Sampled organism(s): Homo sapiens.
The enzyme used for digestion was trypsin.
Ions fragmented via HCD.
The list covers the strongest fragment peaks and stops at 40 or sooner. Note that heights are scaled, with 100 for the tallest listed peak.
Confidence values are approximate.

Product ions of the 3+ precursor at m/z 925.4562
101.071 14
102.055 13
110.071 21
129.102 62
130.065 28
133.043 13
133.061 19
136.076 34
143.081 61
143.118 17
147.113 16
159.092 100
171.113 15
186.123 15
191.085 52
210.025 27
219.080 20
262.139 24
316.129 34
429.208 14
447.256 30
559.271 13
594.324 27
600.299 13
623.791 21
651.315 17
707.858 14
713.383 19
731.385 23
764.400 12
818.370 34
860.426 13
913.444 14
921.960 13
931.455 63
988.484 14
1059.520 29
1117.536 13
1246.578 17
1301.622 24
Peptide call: SMGGKEDLIWELLNQAQEHFGKDK with an M+1 precursor - 90%
PTMs: none
Intensity explained: 75%
Bonds covered: 15 of 23
Precursor neutral mass: 2773.347 Da (M+1 peak)
Annotated peaks: {"imm(Q)": 101.07, "imm(E)": 102.06, "imm(H)": 110.07, "y1-18": 129.10, "y1": 147.11, "imm(W)": 159.09, "internal-GK": 186.12, "a2": 191.09, "b2": 219.08, "y2": 262.14, "internal-WE": 316.13, "y4": 447.26, "b10^2": 559.27, "y5": 594.32, "b11^2": 623.79, "y11^2": 651.32, "y12^2": 707.86, "y6": 731.39, "y13^2": 764.40, "b8": 818.37, "y7": 860.43, "b9-18": 913.44, "y15^2": 921.96, "b9": 931.46, "y8": 988.48, "y9": 1059.52, "b10": 1117.54, "b11": 1246.58, "y11": 1301.62}